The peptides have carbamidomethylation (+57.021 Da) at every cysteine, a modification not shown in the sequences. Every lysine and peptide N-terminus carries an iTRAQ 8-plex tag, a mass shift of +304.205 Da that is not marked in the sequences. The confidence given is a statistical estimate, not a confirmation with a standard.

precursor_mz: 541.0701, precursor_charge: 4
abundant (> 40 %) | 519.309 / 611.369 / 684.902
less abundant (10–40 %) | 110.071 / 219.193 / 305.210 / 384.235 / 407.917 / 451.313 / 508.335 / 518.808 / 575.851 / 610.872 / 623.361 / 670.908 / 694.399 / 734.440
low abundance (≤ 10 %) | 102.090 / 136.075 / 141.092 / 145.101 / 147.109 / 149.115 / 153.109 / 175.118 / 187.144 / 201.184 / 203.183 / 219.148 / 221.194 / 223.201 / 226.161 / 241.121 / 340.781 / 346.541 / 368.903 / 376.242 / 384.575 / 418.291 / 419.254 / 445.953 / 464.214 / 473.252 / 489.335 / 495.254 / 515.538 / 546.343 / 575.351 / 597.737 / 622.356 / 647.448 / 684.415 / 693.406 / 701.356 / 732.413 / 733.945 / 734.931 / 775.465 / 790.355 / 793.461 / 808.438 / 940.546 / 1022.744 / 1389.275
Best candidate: NADKIAFVADGK
Match confidence: confident
Other possibilities: none in contention
Modifications: only the fixed ones; Error: -7.3 ppm; Matched intensity: 60%; Cleavages seen: 9 of 11; Precursor neutral mass: 2160.251 Da
Marked peaks:
- 226.161: y1²⁺
- 305.210: tag ion
- 419.254: b1
- 451.313: y1
- 508.335: y2
- 519.309: b4²⁺
- 575.851: b5²⁺
- 611.369: b6²⁺
- 623.361: y3
- 684.902: b7²⁺
- 694.399: y4
- 734.440: b8²⁺
- 734.931: b8²⁺ isotope
- 793.461: y5

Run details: In terms of species, the sample is from Phaeodactylum tricornutum. Recorded for this sample: material: cells; fraction: fraction 4. Spectra were acquired on LTQ Orbitrap Velos.